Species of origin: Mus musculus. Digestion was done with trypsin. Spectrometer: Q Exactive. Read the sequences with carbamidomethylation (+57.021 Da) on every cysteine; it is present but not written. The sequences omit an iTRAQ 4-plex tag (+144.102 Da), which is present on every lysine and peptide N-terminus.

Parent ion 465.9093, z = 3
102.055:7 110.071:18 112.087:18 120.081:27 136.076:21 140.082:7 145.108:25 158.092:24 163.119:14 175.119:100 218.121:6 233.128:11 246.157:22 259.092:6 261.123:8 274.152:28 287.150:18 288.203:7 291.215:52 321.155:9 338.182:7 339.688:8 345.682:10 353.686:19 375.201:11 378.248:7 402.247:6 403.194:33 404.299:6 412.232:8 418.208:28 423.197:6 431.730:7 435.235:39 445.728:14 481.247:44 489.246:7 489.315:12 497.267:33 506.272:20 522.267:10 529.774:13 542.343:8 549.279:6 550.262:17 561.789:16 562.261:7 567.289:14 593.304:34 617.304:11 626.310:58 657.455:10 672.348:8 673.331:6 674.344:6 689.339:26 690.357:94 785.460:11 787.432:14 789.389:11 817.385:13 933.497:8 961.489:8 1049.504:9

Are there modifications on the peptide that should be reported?
No, there is none to report.

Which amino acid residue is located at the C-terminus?
Arginine, written R.

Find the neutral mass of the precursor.
Using (m/z − 1.00728) × 3, the mass is 1394.706 Da.

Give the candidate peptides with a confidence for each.
EEFRPSAPYR [99%]

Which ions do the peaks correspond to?
102.06 -> immonium E; 112.09 -> immonium R-NH3; 120.08 -> immonium F; 136.08 -> immonium Y; 145.11 -> whole tag; 158.09 -> y1-NH3; 175.12 -> y1; 218.12 -> y3(2+); 233.13 -> internal PY-CO; 246.16 -> a1; 261.12 -> internal PY; 274.15 -> b1; 321.16 -> y2-NH3; 338.18 -> y2; 345.68 -> y6(2+); 353.69 -> b4(2+); 375.20 -> a2; 403.19 -> b2; 412.23 -> internal RPSA; 418.21 -> y3-NH3; 435.24 -> y3; 445.73 -> b6(2+); 481.25 -> b7(2+); 489.25 -> y4-NH3; 497.27 -> y8(2+); 506.27 -> y4; 522.27 -> a3; 529.77 -> b8(2+); 550.26 -> b3; 561.79 -> y9(2+); 593.30 -> y5; 672.35 -> y6-H2O; 673.33 -> y6-NH3; 689.34 -> b4-NH3; 690.36 -> y6; 933.50 -> a7; 961.49 -> b7

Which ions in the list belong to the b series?
b1, b2, b3, b4, b6, b7 and b8.